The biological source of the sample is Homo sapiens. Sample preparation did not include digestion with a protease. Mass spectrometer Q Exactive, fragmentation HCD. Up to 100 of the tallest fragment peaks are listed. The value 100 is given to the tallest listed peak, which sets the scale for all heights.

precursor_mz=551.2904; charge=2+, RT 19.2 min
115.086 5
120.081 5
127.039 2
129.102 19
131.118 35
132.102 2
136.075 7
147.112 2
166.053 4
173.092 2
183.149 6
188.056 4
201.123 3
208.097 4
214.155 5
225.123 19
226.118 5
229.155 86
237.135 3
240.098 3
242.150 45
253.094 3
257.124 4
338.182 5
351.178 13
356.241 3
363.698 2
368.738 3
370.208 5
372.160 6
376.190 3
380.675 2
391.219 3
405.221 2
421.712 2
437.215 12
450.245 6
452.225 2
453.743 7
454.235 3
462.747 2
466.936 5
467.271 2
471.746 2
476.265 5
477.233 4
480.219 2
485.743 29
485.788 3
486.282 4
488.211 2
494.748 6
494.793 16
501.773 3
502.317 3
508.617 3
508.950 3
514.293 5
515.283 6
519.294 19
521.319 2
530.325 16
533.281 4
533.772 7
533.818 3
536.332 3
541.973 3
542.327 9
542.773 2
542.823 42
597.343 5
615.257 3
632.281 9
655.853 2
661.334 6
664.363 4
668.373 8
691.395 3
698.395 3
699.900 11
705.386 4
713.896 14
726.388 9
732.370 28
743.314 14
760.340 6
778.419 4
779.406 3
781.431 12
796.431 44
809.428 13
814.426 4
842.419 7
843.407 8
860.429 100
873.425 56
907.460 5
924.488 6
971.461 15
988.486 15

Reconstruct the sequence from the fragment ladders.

Since the precursor at m/z 551.2904 has charge 2+, its neutral mass is 1100.566 Da.

y ions: C-terminus first, starting mass water plus a proton (19.018):
y1 132.102: +113.084 = L/I
y2 229.155: +97.053 = P
y3 376.190: +147.035 = M(+15.99)
y5 661.334: +285.144 = possibly E + R, or V + W
y6 732.370: +71.036 = A
y7 860.429: +128.059 = Q
y8 988.486: +128.057 = Q
From: last y ion; to: whole peptide (MH+); difference: 113.09 = L/I

b ladder as read from the N-terminus, with a proton (1.007) as the base:
b2 242.150: +241.143 = possibly L/I + Q
b3 370.208: +128.058 = Q
b5 597.343: +227.135 = possibly A + R, or L/I + N, or Q + V
b6 726.388: +129.045 = E
b7 873.425: +147.037 = M(+15.99)
Difference between MH+ less water and the last b ion: 210.14 = possibly L/I + P

The complement of y 661.334 lies 156.10 from b 597.343: R

The matched sequence, IQQAREM(+15.99)PL, has a theoretical mass of 1100.565 Da. Caveat: nothing in these steps tells L from I.

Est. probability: 99%
Explained peaks: y7 at 860.429 | y2 at 229.155 | b7 at 873.425 | b2 at 242.150 | y7-CH4SO at 796.431 | b8²⁺ at 485.743 | y6 at 732.370 | precursor-CH4SO²⁺ at 519.294 | b2-NH3 at 225.123 | y8-NH3 at 971.461 | y8 at 988.486 | b7-CH4SO at 809.428 | b7²⁺ at 437.215 | b6 at 726.388 | y6-CH4SO at 668.373 | y7-NH3 at 843.407 | y7-H2O at 842.419 | y5 at 661.334 | y8²⁺ at 494.748 | y8-CH4SO at 924.488 | b3 at 370.208 | b5 at 597.343 | a2 at 214.155 | int. QQ at 257.124 | b8-NH3²⁺ at 477.233 | y3 at 376.190 | a6 at 698.395 | precursor-NH3²⁺ at 542.773 | y1 at 132.102 | y7-H2O²⁺ at 421.712 | y8-CH4SO²⁺ at 462.747 | b6²⁺ at 363.698